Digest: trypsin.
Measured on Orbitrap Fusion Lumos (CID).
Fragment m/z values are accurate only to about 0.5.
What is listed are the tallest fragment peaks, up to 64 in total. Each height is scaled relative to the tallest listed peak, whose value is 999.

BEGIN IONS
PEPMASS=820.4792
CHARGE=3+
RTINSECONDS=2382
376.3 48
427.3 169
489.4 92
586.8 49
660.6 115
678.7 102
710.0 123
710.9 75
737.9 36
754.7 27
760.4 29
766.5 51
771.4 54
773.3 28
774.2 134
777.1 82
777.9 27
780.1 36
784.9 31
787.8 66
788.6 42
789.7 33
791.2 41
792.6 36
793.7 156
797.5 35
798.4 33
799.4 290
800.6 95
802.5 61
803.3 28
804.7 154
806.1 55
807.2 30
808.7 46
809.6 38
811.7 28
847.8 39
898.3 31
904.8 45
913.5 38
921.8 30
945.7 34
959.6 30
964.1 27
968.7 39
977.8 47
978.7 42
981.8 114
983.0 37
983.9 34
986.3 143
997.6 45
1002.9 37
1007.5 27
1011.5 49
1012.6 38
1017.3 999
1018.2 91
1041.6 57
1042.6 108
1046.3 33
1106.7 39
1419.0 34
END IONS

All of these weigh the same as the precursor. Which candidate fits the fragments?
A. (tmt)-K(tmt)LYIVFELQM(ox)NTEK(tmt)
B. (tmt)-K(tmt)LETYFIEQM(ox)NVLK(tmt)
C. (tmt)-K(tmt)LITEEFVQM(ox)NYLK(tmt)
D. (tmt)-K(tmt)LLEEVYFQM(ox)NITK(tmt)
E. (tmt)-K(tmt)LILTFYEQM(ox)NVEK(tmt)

C. Number of matched b and y ions: 5 for A, 7 for B, 15 for C, 3 for D and 4 for E.

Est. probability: 99%
Fragment matches: y1 = 376.3, y2 = 489.4, b7++ = 660.6, b8++ = 710.0, y4 = 766.5, b9++ = 774.2, y5 = 913.5, b12++ = 986.3, y6 = 1041.6, b13++ = 1042.6, b8 = 1419.0